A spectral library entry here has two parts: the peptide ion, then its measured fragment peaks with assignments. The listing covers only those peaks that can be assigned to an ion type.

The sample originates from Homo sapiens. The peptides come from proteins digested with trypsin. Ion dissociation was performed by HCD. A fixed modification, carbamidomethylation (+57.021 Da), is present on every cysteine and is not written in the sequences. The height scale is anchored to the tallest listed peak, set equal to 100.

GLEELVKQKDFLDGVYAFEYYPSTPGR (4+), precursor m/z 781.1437
101.071 2 immonium Q
102.055 6 immonium E
120.081 34 immonium F
129.102 12 GV-CO internal
136.076 100 immonium Y
143.118 10 a2
155.081 3 PG internal
157.097 3 GV internal
158.091 3 y1-NH3
167.081 4 PS-H2O internal
171.112 7 b2
175.119 8 y1
185.092 3 PS internal
191.117 3 AF-CO internal
215.139 2 LE-CO internal
219.113 3 AF internal
235.106 4 YA internal
241.081 3 EE-H2O internal
243.132 3 LE internal
259.091 6 EE internal
277.117 6 FE internal
300.155 4 b3
307.666 14 y6 2+
312.166 11 y3-NH3
329.192 13 y3
372.176 4 LEE internal
429.196 8 b4
430.244 6 y4
514.287 4 a5
517.272 18 y5
542.281 8 b5
596.315 6 y6-H2O
614.324 94 y6
641.349 6 b6
777.387 14 y7
836.452 3 b15 2+
897.509 3 b8
940.449 9 y8
1069.498 2 y9
Reliability: 0.99